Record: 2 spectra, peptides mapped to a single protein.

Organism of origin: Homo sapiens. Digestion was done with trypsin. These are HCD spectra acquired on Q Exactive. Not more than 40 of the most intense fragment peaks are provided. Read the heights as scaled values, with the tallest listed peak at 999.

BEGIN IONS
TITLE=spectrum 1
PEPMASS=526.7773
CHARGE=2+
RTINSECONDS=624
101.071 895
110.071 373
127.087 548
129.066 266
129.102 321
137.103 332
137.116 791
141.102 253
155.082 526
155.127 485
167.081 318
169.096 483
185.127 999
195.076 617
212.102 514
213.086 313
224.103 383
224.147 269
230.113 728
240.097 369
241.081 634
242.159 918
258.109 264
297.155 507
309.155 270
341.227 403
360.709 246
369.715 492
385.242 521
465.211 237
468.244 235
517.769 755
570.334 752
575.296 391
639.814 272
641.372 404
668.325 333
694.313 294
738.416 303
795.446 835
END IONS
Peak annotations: 101.071 = a(1), 127.087 = int GP-CO, 137.116 = y(1)-H2O, 141.102 = int PA-CO, 155.082 = int GP, 155.127 = y(1), 169.096 = int PA, 224.147 = y(2)-H2O, 230.113 = a(2), 240.097 = b(2)-H2O, 241.081 = b(2)-NH3, 242.159 = y(2), 258.109 = b(2), 341.227 = y(3), 360.709 = y(7)-H2O²⁺, 369.715 = y(7)²⁺, 465.211 = b(5)-H2O, 517.769 = precursor-H2O²⁺, 570.334 = y(5), 641.372 = y(6), 694.313 = b(7)-H2O, 738.416 = y(7), 795.446 = y(8)
Potential peptides: {"QEGPATQVSK[+8.0142]": "99%"}

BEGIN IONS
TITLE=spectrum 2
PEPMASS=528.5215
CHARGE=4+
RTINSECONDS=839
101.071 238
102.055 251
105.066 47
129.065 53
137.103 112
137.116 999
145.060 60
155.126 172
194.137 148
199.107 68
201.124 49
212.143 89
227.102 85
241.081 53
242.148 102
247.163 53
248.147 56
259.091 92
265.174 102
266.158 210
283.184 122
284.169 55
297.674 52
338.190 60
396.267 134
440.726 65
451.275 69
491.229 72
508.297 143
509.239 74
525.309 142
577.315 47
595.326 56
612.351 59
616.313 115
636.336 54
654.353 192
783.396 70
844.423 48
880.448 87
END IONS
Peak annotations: 101.071 = imm. Q, 102.055 = imm. E, 137.116 = y(1)-H2O, 155.126 = y(1), 194.137 = b(2), 265.174 = y(2)-H2O, 266.158 = y(2)-NH3, 283.184 = y(2), 338.190 = b(4), 396.267 = y(3), 440.726 = y(7)²⁺, 451.275 = b(5), 508.297 = b(6), 525.309 = y(4), 577.315 = b(7)-H2O, 595.326 = b(7), 616.313 = b(13)²⁺, 636.336 = y(5)-H2O, 654.353 = y(5), 783.396 = y(6), 880.448 = y(7)
Potential peptides: {"GK[+8.0142]GSLGSQGAK[+8.0142]DEPEEELQK[+8.0142]": "99%"}

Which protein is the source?
Treacle protein (TCOF1, Q13428).

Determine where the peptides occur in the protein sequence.
QEGPATQVSK (1055-1064), GKGSLGSQGAKDEPEEELQK (1404-1423).

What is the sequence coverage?
Coverage = 30/1488 residues = 2%.